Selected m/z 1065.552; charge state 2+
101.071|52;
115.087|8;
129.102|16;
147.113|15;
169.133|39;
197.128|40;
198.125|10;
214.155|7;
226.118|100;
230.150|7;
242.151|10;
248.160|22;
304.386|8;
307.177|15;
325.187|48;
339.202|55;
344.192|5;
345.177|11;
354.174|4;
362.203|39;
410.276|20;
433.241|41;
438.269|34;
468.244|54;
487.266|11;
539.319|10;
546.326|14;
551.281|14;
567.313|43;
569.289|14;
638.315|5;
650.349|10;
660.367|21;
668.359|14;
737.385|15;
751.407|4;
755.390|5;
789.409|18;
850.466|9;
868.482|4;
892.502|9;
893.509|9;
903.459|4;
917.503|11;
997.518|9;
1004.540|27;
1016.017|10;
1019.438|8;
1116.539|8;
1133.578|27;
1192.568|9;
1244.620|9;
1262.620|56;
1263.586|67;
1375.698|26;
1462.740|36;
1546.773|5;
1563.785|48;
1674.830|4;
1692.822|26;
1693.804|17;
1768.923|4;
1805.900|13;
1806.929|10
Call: VPQLETSIEESKENLANTK - 0.99
Mods: none
Backbone bonds with an ion: 18 of 18
Ion assignments:
101.071|52 (imm Q);
115.087|8 (unassigned);
129.102|16 (y1-H2O);
147.113|15 (y1);
169.133|39 (a2);
197.128|40 (b2);
198.125|10 (int(PQ-CO));
214.155|7 (int(QL-CO));
226.118|100 (int(PQ));
230.150|7 (y2-H2O);
242.151|10 (int(QL));
248.160|22 (y2);
304.386|8 (unassigned);
307.177|15 (b3-H2O);
325.187|48 (b3);
339.202|55 (int(PQL));
344.192|5 (y3-H2O);
345.177|11 (y3-NH3);
354.174|4 (unassigned);
362.203|39 (y3);
410.276|20 (a4);
433.241|41 (y4);
438.269|34 (b4);
468.244|54 (int(PQLE));
487.266|11 (unassigned);
539.319|10 (a5);
546.326|14 (y5);
551.281|14 (unassigned);
567.313|43 (b5);
569.289|14 (int(PQLET));
638.315|5 (unassigned);
650.349|10 (b6-H2O);
660.367|21 (y6);
668.359|14 (b6);
737.385|15 (b7-H2O);
751.407|4 (unassigned);
755.390|5 (b7);
789.409|18 (y7);
850.466|9 (b8-H2O);
868.482|4 (b8);
892.502|9 (unassigned);
893.509|9 (unassigned);
903.459|4 (y16^2);
917.503|11 (y8);
997.518|9 (b9);
1004.540|27 (y9);
1016.017|10 (y18^2);
1019.438|8 (unassigned);
1116.539|8 (unassigned);
1133.578|27 (y10);
1192.568|9 (unassigned);
1244.620|9 (y11-H2O);
1262.620|56 (y11);
1263.586|67 (unassigned);
1375.698|26 (y12);
1462.740|36 (y13);
1546.773|5 (unassigned);
1563.785|48 (y14);
1674.830|4 (y15-H2O);
1692.822|26 (y15);
1693.804|17 (unassigned);
1768.923|4 (unassigned);
1805.900|13 (y16);
1806.929|10 (unassigned)

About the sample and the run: The sample analysed here came from Prorocentrum donghaiense. Conditions of this sample: material: cells (field phytoplankton); setting: coastal sea, dinoflagellate bloom area; extract: tryptic peptides, high-pH reversed-phase fraction. The peptides result from digestion with trypsin. Mass spectrometer Q Exactive HF, fragmentation HCD.